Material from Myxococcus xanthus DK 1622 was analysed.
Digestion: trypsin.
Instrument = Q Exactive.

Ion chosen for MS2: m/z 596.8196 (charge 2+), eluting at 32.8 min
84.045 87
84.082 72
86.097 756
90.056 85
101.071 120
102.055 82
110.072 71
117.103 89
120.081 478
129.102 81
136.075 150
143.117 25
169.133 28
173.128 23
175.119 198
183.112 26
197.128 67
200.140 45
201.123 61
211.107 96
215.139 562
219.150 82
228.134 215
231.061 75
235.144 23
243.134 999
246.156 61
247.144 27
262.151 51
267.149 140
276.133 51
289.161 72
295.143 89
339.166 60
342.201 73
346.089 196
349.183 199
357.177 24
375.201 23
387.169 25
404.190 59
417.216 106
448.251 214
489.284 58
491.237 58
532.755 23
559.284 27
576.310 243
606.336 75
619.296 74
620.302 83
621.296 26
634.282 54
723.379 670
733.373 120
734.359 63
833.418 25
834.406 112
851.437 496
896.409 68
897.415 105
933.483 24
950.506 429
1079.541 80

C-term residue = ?
Arginine, symbol R.

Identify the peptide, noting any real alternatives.
LEVQFQVSSR
Estimated confidence: 99%

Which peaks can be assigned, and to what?
Imm-E-18 84.045 | Imm-L/I 86.097 | Imm-Q 101.071 | Imm-E 102.055 | Imm-F 120.081 | y1 175.119 | int(VQ-28) 200.140 | a2 215.139 | int(VQ) 228.134 | b2 243.134 | y2 262.151 | int(QF) 276.133 | int(EVQ-18) 339.166 | b3 342.201 | y3 349.183 | int(EVQ) 357.177 | int(VQF) 375.201 | int(QFQ) 404.190 | y7-18^2+ 417.216 | y4 448.251 | y5-17 559.284 | y5 576.310 | y6 723.379 | y7-17 834.406 | y7 851.437 | y8-17 933.483 | y8 950.506 | y9 1079.541